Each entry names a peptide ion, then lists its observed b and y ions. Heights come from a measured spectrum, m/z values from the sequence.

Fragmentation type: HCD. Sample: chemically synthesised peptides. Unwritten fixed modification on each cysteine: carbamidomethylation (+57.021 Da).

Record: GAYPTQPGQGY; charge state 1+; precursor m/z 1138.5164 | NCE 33
1010.458 (I=1) = y9; 847.394 (I=5) = y8; 649.294 (I=3) = y6; 618.288 (I=3) = b6; 521.235 (I=100) = y5; 490.230 (I=6) = b5
424.183 (I=4) = y4; 389.182 (I=2) = b4; 367.161 (I=7) = y3; 292.129 (I=5) = b3; 239.103 (I=1) = y2; 182.081 (I=4) = y1

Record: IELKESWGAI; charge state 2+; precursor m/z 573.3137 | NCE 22
1032.536 (I=28) = y9; 1014.525 (I=78) = b9; 943.488 (I=33) = b8; 903.493 (I=100) = y8; 886.467 (I=18) = b7; 790.409 (I=27) = y7
700.388 (I=16) = b6; 507.766 (I=70) = b9^2; 472.248 (I=22) = b8^2; 356.218 (I=20) = b3; 260.160 (I=10) = y3; 243.134 (I=68) = b2
203.139 (I=17) = y2; 132.102 (I=46) = y1

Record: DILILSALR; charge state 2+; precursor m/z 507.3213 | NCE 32
785.524 (I=58) = y7; 672.440 (I=67) = y6; 559.356 (I=100) = y5; 455.286 (I=7) = b4; 446.272 (I=36) = y4; 359.240 (I=7) = y3
342.202 (I=45) = b3; 288.203 (I=2) = y2; 229.118 (I=67) = b2; 175.119 (I=8) = y1

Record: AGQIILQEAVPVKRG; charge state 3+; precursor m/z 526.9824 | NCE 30
1209.731 (I=2) = y11; 1096.647 (I=8) = y10; 983.563 (I=14) = y9; 924.515 (I=1) = b9; 855.505 (I=28) = y8; 853.478 (I=1) = b8
754.451 (I=9) = y14^2; 726.462 (I=28) = y7; 725.941 (I=5) = y13^2; 661.911 (I=58) = y12^2; 655.425 (I=17) = y6; 605.369 (I=90) = y11^2
596.377 (I=3) = b6; 556.357 (I=100) = y5; 548.827 (I=77) = y10^2; 492.285 (I=29) = y9^2; 459.304 (I=3) = y4; 370.208 (I=19) = b4
363.735 (I=2) = y7^2; 360.235 (I=3) = y3; 328.216 (I=4) = y6^2; 278.682 (I=22) = y5^2; 257.124 (I=64) = b3; 232.140 (I=3) = y2
129.066 (I=23) = b2

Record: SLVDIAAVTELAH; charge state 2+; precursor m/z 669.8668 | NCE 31
1138.610 (I=21) = y11; 1039.542 (I=41) = y10; 924.515 (I=17) = y9; 811.431 (I=73) = y8; 769.445 (I=3) = b8; 740.394 (I=46) = y7
670.377 (I=15) = b7; 669.357 (I=38) = y6; 599.340 (I=6) = b6; 570.288 (I=30) = y5; 528.303 (I=11) = b5; 469.241 (I=11) = y4
415.219 (I=55) = b4; 340.198 (I=14) = y3; 300.192 (I=19) = b3; 227.114 (I=24) = y2; 201.123 (I=100) = b2; 156.077 (I=37) = y1

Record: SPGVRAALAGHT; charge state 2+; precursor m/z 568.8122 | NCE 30
952.532 (I=1) = y10; 880.500 (I=33) = b10; 823.478 (I=9) = b9; 752.441 (I=5) = b8; 640.341 (I=2) = y7; 639.357 (I=2) = b7
569.304 (I=100) = y6; 525.296 (I=2) = y11^2; 509.283 (I=21) = b11^2; 497.283 (I=1) = b5; 385.183 (I=2) = y4; 314.146 (I=5) = y3
257.124 (I=8) = y2; 185.092 (I=2) = b2; 120.066 (I=2) = y1

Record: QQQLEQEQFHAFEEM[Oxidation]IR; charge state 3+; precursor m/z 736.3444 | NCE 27
1195.556 (I=9) = y9; 1048.488 (I=14) = y8; 975.954 (I=37) = y15^2; 911.925 (I=66) = y14^2; 911.429 (I=29) = y7; 855.383 (I=100) = y13^2
840.392 (I=26) = y6; 790.862 (I=54) = y12^2; 726.832 (I=37) = y11^2; 693.324 (I=14) = y5; 662.311 (I=14) = y10^2; 598.282 (I=17) = y9^2
564.281 (I=11) = y4; 524.748 (I=17) = y8^2; 435.238 (I=3) = y3; 385.183 (I=9) = b3; 257.124 (I=29) = b2; 175.119 (I=9) = y1

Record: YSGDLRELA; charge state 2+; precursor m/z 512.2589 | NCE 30
934.463 (I=4) = b8; 860.447 (I=100) = y8; 821.379 (I=10) = b7; 773.415 (I=96) = y7; 716.394 (I=11) = y6; 692.336 (I=3) = b6
601.367 (I=51) = y5; 488.283 (I=8) = y4; 467.735 (I=3) = b8^2; 430.727 (I=2) = y8^2; 423.151 (I=5) = b4; 411.193 (I=8) = b7^2
387.211 (I=1) = y7^2; 251.103 (I=35) = b2; 203.139 (I=4) = y2

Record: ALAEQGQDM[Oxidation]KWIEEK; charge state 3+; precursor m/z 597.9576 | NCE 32
1279.599 (I=11) = y10; 1094.519 (I=10) = y8; 979.492 (I=10) = y7; 860.914 (I=3) = y14^2; 832.456 (I=8) = y6; 804.372 (I=100) = y13^2
768.854 (I=28) = y12^2; 704.332 (I=36) = y11^2; 640.303 (I=22) = y10^2; 518.282 (I=14) = y4; 490.250 (I=8) = y7^2; 405.198 (I=22) = y3
385.208 (I=3) = b4; 276.155 (I=26) = y2; 256.166 (I=14) = b3; 185.128 (I=73) = b2; 147.113 (I=17) = y1

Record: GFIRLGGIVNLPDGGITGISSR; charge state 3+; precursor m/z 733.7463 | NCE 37
1172.627 (I=3) = y12; 1140.689 (I=10) = b11; 1059.543 (I=100) = y11; 1027.605 (I=59) = b10; 962.490 (I=37) = y10; 913.562 (I=25) = b9
847.463 (I=59) = y9; 814.493 (I=38) = b8; 790.442 (I=9) = y8; 733.420 (I=18) = y7; 701.409 (I=15) = b7; 644.388 (I=2) = b6
620.336 (I=30) = y6; 570.848 (I=6) = b11^2; 530.275 (I=10) = y11^2; 519.289 (I=15) = y5; 474.282 (I=9) = b4; 462.267 (I=3) = y4
349.183 (I=8) = y3; 318.181 (I=2) = b3; 262.151 (I=4) = y2; 175.119 (I=11) = y1

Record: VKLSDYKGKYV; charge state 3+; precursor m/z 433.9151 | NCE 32
1072.567 (I=21) = y9; 959.483 (I=71) = y8; 872.451 (I=29) = y7; 757.424 (I=37) = y6; 600.835 (I=45) = y10^2; 594.361 (I=84) = y5
543.314 (I=39) = b5; 536.787 (I=39) = y9^2; 480.245 (I=37) = y8^2; 466.266 (I=88) = y4; 409.245 (I=16) = y3; 379.216 (I=78) = y6^2
341.255 (I=22) = b3; 297.684 (I=15) = y5^2; 281.150 (I=77) = y2; 228.171 (I=35) = b2; 118.086 (I=100) = y1

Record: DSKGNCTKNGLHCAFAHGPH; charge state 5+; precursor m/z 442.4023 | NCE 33
896.383 (I=3) = y8; 736.353 (I=4) = y7; 665.315 (I=6) = y6; 659.299 (I=5) = y12^2; 656.807 (I=3) = b12^2; 602.277 (I=1) = y11^2
588.277 (I=2) = b11^2; 569.593 (I=4) = y15^3; 564.252 (I=3) = b15^3; 531.735 (I=2) = b10^2; 518.247 (I=9) = y5; 517.225 (I=10) = y9^2
516.249 (I=3) = y14^3; 515.230 (I=4) = b14^3; 502.226 (I=6) = b5; 491.550 (I=4) = b13^3; 482.567 (I=6) = y13^3; 448.695 (I=12) = y8^2
447.210 (I=15) = y4; 439.868 (I=2) = y12^3; 438.207 (I=6) = b12^3; 401.854 (I=1) = y11^3; 388.183 (I=3) = b4; 368.680 (I=4) = y7^2
345.152 (I=7) = y9^3; 333.161 (I=3) = y6^2; 310.151 (I=27) = y3; 259.627 (I=2) = y5^2; 253.130 (I=14) = y2; 224.109 (I=17) = y4^2
203.066 (I=4) = b2; 156.077 (I=100) = y1

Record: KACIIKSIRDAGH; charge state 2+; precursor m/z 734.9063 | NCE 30
1340.710 (I=6) = y12; 1313.736 (I=9) = b12; 1269.673 (I=11) = y11; 1256.714 (I=4) = b11; 1185.677 (I=9) = b10; 1109.643 (I=25) = y10
1070.650 (I=5) = b9; 996.559 (I=76) = y9; 883.474 (I=81) = y8; 801.465 (I=4) = b7; 755.379 (I=72) = y7; 714.433 (I=20) = b6
670.859 (I=68) = y12^2; 668.347 (I=14) = y6; 657.372 (I=14) = b12^2; 635.340 (I=79) = y11^2; 628.861 (I=7) = b11^2; 593.342 (I=9) = b10^2
586.338 (I=33) = b5; 555.263 (I=10) = y5; 498.783 (I=4) = y9^2; 473.254 (I=35) = b4; 399.162 (I=5) = y4; 360.170 (I=21) = b3
284.135 (I=16) = y3; 213.098 (I=14) = y2; 200.139 (I=6) = b2; 156.077 (I=100) = y1